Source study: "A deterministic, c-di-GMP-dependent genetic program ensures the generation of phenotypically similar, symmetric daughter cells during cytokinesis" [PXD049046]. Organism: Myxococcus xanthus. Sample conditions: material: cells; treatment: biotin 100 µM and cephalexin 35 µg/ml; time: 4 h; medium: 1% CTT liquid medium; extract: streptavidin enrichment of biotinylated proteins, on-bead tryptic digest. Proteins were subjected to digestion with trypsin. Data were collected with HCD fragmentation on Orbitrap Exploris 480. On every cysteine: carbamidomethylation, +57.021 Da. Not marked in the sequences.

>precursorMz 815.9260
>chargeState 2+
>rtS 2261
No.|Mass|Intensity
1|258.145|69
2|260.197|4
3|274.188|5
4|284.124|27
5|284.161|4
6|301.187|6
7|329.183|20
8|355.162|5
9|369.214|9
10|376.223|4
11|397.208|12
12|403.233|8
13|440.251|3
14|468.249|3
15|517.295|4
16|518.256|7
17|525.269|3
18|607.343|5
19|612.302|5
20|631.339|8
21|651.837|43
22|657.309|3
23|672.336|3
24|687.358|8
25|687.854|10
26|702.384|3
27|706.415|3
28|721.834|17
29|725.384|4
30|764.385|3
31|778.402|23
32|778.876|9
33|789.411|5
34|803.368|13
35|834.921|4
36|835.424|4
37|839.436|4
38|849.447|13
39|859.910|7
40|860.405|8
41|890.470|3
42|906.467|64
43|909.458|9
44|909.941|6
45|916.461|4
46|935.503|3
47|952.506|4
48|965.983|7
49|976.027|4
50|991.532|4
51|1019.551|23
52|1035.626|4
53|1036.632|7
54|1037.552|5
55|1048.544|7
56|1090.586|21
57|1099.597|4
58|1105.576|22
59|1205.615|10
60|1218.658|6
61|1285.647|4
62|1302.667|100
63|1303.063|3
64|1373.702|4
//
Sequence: SGLAPDALGAFLDEVR
Certainty: 0.99
Modified residues: none; Molecular formula: C72H115N19O24; Theoretical neutral mass: 1629.8362 Da; Precursor error: +0.7 ppm; Explained intensity: 70%; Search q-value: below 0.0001; Source protein: Pyridoxal phosphate homeostasis protein (BHS09_12710, A0AAE6KRZ1); Taxon: Myxococcus xanthus; Neutral mass: 1629.837 Da
Peak labels: {"258.15": "b3", "274.19": "y2", "284.12": "int. APD", "301.19": "a4", "329.18": "b4", "355.16": "int. APDA", "397.21": "int. LAPD", "403.23": "y3", "518.26": "y4", "525.27": "int. PDALGA", "612.30": "b7", "631.34": "y5", "651.84": "y12^2+", "687.36": "y13^2+", "687.85": "y13^2+ M+1", "725.38": "b8", "764.39": "b9-18", "778.40": "y6", "835.42": "b10-18", "849.45": "y7", "906.47": "y8", "1019.55": "y9", "1090.59": "y10", "1205.62": "y11", "1285.65": "y12-17", "1302.67": "y12", "1373.70": "y13"}
Probably mixed in: VIYPGLTSHPDHATAQELLLGGGPMVAFEIK/4 at m/z 816.18, with y2 260.20, b3 376.22, y5 607.34, y6 706.42, y9 991.53, y10 1048.54, y11 1105.58, y12 1218.66